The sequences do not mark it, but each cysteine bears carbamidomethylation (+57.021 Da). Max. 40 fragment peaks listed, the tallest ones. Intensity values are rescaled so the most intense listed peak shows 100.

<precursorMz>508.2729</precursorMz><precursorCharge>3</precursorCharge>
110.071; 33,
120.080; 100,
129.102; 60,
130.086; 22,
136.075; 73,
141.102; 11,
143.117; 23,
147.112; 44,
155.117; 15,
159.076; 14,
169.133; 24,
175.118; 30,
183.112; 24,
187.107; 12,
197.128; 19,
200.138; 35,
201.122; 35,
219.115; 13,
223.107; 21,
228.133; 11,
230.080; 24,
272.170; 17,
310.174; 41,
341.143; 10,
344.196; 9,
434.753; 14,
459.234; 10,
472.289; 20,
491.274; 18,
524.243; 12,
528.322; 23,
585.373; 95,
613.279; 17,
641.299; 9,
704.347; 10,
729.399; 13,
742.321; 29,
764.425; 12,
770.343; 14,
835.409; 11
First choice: KPVFLPVESTDYK, probability 0.90
Chemical formula: C72H111N15O21
Calculated monoisotopic mass: 1521.8079 Da
Share of listed intensity explained: 55%
Backbone bonds with an ion: 6 of 12
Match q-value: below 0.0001
From protein: Fatty acid synthase (FASN, A0A671VFH0)
Protein positions: 1424-1436
Observed mass: 1521.797 Da
Ion assignments: 120.080 is immonium F, 129.102 is y(1)-H2O, 130.086 is y(1)-NH3, 136.075 is immonium Y, 147.112 is y(1), 169.133 is PV-CO internal, 197.128 is PV internal, 228.133 is b(4)-NH3(2+), 310.174 is y(2), 344.196 is PVF internal, 472.289 is b(4), 585.373 is b(5), 613.279 is y(5), 742.321 is y(6)

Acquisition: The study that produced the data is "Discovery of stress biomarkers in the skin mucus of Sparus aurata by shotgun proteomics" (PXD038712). Sampled organism(s): Sparus aurata. Conditions of this sample: material: skin mucus; treatment: hypoxia. The peptides result from digestion with trypsin. Data were collected on Q Exactive.